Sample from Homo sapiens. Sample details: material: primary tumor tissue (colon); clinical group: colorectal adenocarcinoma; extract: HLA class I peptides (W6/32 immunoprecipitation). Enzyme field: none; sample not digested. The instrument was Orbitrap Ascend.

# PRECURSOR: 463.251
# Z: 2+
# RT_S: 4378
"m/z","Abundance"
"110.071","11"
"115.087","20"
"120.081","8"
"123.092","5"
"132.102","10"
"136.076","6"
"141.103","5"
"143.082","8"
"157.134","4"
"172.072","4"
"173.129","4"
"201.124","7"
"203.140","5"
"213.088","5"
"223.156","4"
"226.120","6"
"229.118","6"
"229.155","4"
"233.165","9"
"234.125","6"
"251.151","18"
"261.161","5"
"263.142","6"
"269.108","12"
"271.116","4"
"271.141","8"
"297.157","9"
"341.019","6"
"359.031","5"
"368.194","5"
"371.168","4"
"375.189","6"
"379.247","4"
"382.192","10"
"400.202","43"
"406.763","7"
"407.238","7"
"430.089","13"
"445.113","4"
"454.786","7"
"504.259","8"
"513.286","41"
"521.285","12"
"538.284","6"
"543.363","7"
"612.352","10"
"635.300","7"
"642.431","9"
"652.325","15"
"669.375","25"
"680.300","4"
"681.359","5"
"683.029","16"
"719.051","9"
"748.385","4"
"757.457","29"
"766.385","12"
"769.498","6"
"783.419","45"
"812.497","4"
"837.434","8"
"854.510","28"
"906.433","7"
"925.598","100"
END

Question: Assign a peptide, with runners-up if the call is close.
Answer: AANGVIHML - almost certain, 99%

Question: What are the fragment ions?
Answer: 783.419 y(7) | 400.202 y(3) | 513.286 y(4) | 669.375 y(6) | 115.087 a(2) | 110.071 imm(H) | 382.192 y(3)-H2O | 612.352 y(5) | 132.102 y(1) | 143.082 b(2) | 837.434 y(8)-NH3 | 271.141 internal NGV | 407.238 internal GVIH | 263.142 y(2)

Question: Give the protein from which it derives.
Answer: Stabilin-1 (STAB1, Q9NY15), residues 629 to 637.